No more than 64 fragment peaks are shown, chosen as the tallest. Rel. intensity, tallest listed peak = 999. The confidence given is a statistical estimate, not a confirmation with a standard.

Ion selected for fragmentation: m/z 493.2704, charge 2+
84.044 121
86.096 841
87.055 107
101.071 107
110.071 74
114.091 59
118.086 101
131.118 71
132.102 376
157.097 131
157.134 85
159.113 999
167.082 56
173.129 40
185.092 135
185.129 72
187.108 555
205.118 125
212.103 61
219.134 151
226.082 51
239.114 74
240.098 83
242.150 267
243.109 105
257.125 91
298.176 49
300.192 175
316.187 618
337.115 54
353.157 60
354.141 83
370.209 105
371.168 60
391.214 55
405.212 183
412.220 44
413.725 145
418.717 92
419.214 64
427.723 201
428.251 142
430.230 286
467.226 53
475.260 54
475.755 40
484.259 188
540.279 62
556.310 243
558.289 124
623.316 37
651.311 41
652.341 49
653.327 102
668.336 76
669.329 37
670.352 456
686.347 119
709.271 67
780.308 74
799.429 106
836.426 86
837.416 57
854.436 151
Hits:
1) SVLQQNPSL (99%)
Formula: C42H72N12O15
Theoretical neutral mass: 984.5240 Da
Backbone bonds with an ion: 7 of 8
Protein's organism: Homo sapiens
Observed mass: 984.526 Da
Stretches of unproven order: S1-V2
Marked peaks:
84.044 121 Imm-Q-17
86.096 841 Imm-L/I
87.055 107 Imm-N
101.071 107 Imm-Q
110.071 74 unassigned
114.091 59 y1-18
118.086 101 unassigned
131.118 71 unassigned
132.102 376 y1
157.097 131 internal PS-28
157.134 85 unassigned
159.113 999 a2
167.082 56 internal PS-18
173.129 40 unassigned
185.092 135 internal PS
185.129 72 unassigned
187.108 555 b2
205.118 125 unassigned
212.103 61 internal NP
219.134 151 y2
226.082 51 unassigned
239.114 74 unassigned
240.098 83 unassigned
242.150 267 internal LQ
243.109 105 internal QN
257.125 91 internal QQ
298.176 49 y3-18
300.192 175 b3
316.187 618 y3
337.115 54 unassigned
353.157 60 unassigned
354.141 83 unassigned
370.209 105 internal LQQ
371.168 60 internal QQN
391.214 55 unassigned
405.212 183 unassigned
412.220 44 y4-18
413.725 145 unassigned
418.717 92 unassigned
419.214 64 unassigned
427.723 201 unassigned
428.251 142 b4
430.230 286 y4
467.226 53 unassigned
475.260 54 unassigned
475.755 40 unassigned
484.259 188 unassigned
540.279 62 y5-18
556.310 243 b5
558.289 124 y5
623.316 37 unassigned
651.311 41 unassigned
652.341 49 b6-18
653.327 102 b6-17
668.336 76 y6-18
669.329 37 unassigned
670.352 456 b6
686.347 119 y6
709.271 67 unassigned
780.308 74 unassigned
799.429 106 y7
836.426 86 b8-18
837.416 57 b8-17
854.436 151 b8

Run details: Sample source (organism): Homo sapiens. The sample: run type: fraction series; strain: SK-N-MC expressing HLA-A*02:01; material: cells; health: Ewing sarcoma; treatment: interferon gamma; dose: 100 IU/mL; time: 24 h; extract: HLA class I peptides (bb7.2 immunoprecipitation); fraction: 5. Which protease was used? None; the peptides were measured undigested. The mass spectrometer used was Orbitrap Fusion, with HCD as the fragmentation method.